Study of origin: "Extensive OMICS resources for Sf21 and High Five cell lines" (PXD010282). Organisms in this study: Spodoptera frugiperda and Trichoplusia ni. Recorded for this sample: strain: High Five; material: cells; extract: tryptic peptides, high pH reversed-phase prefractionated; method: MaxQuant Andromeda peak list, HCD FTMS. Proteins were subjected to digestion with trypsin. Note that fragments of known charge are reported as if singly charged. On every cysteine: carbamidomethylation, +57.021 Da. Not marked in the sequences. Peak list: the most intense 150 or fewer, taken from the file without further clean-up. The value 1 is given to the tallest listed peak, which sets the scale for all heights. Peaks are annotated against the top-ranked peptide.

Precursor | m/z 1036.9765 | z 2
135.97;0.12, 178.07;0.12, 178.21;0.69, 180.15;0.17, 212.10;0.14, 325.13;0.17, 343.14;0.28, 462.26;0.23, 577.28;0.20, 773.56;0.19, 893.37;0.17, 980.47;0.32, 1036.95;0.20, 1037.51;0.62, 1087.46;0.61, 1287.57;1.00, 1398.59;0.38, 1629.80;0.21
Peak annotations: b2 at 212.10; b3-18 at 325.13; b3 at 343.14; y4 at 462.26; y5 at 577.28; y9 at 1087.46; y11 at 1287.57; y12-17 at 1398.59
ID: NPMTTLQSIHEDEDESVK
P(correct): 0.90
Formula: C85H137N23O35S
Monoisotopic mass: 2071.9368 Da
Share of listed intensity explained: 52%
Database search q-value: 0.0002
Source protein: Inner centromere protein A isoform X1 (LOC113502905, A0A7E5WIE1)
Measured neutral mass: 2071.938 Da
Order taken from the database: N1-P2, T4-Q7, S8-I9, H10-E13, E15-K18